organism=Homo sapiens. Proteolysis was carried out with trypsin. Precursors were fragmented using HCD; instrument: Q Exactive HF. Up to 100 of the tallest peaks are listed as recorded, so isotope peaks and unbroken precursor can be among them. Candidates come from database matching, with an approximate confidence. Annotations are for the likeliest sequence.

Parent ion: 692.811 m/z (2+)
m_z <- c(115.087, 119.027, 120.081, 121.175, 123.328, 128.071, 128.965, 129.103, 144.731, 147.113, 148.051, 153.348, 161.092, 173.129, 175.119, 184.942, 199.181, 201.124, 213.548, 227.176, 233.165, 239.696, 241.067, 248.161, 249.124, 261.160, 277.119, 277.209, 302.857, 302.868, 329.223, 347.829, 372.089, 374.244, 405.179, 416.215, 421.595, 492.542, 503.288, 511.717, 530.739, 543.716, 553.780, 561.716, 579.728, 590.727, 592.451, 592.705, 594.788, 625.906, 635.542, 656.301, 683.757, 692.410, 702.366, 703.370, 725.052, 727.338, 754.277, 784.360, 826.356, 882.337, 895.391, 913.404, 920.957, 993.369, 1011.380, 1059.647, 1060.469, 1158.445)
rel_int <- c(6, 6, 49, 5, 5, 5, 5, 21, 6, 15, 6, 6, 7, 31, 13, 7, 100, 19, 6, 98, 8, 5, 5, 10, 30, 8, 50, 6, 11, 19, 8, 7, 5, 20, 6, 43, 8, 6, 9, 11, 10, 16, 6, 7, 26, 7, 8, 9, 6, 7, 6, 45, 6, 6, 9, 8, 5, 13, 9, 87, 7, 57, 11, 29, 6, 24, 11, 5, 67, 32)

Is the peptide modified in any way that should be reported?
Yes, it is modified: phosphorylation on S8.

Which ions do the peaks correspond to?
147.113  y1 +K
416.215  y4 +PGD
754.277  y7 +GS[Phospho]N
882.337  y9 +GA
1011.380  y10 +E
1158.445  y11 +F
579.728  y11²⁺
227.176  b2 +LL
374.244  b3 +F
503.288  b4 +E
129.103  y1-H2O
656.301  y7-H3PO4
727.338  y8-H3PO4
784.360  y9-H3PO4
913.404  y10-H3PO4
993.369  y10-H2O
1060.469  y11-H3PO4
530.739  y11-H3PO4²⁺
199.181  a2
233.165  int. LF-CO
249.124  int. FE-CO
261.160  int. LF
277.119  int. FE
405.179  int. FEGA
120.081  Imm-F

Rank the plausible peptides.
LLFEGAGS[Phospho]NPGDK (almost certain)

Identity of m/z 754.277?
The identity of the m/z 754.277 peak is y7: the last 7 residues (GSNPGDK), charge 1+.

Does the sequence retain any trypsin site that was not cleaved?
Missed cleavages: none.